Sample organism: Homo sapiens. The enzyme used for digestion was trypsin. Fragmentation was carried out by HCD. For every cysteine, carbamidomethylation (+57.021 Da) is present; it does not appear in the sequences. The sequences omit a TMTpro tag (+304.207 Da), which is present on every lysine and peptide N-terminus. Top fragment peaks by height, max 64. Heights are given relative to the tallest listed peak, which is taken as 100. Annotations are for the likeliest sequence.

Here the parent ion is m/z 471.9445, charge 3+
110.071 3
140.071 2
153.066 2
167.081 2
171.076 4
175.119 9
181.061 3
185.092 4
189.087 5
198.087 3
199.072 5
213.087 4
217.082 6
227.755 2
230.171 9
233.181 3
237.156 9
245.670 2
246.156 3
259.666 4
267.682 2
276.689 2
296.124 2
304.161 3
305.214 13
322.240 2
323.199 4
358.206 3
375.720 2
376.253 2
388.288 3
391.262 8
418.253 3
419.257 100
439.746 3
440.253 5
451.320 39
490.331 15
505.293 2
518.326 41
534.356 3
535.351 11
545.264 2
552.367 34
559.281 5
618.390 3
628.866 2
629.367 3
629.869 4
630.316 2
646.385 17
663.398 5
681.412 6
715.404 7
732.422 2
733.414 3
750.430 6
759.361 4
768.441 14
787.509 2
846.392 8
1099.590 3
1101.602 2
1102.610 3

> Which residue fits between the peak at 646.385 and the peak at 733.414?
The gap equals 87.029 and corresponds to serine (S), which has a residue mass of 87.032.

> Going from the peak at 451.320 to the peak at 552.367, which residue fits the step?
The observed gap, 101.047, agrees with the residue mass of threonine (T), 101.048.

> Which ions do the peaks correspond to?
int(SE-CO) at 189.087 | int(SE-H2O) at 199.072 | int(SE) at 217.082 | y2-H2O 2+ at 267.682 | y2 2+ at 276.689 | tag ion at 305.214 | y4-H2O 2+ at 375.720 | a1 at 391.262 | b1 at 419.257 | y5-H2O 2+ at 439.746 | y1 at 451.320 | a2 at 490.331 | b2 at 518.326 | y2-H2O at 534.356 | y2 at 552.367 | a3 at 618.390 | b3 at 646.385 | y3-H2O at 663.398 | y3 at 681.412 | b4-H2O at 715.404 | b4 at 733.414 | y4-H2O at 750.430 | y4 at 768.441

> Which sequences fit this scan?
NVQSETK - very strong